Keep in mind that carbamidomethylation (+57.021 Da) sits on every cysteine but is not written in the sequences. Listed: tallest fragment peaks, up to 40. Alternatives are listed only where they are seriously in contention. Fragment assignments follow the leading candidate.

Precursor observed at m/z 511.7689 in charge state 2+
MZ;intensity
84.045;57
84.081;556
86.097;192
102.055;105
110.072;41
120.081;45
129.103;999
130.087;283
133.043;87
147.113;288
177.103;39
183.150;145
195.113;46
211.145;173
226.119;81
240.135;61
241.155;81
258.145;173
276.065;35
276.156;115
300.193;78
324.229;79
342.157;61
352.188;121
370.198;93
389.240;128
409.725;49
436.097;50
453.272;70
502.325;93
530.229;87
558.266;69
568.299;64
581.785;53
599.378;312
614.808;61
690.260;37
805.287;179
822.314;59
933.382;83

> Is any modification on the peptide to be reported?
Yes. On the peptide: phosphorylation on S4.

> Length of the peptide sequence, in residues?
Residue count: 8.

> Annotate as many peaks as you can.
ion	m/z
imm(E-H2O)	84.05
imm(K-NH3)	84.08
imm(L/I)	86.10
imm(E)	102.06
y1-H2O	129.10
y1-NH3	130.09
y1	147.11
y2-H2O	258.15
y2	276.16
y3	389.24
y4	502.33

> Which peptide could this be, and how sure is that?
KPQS[+79.9663]IIEK
Posterior probability: 99%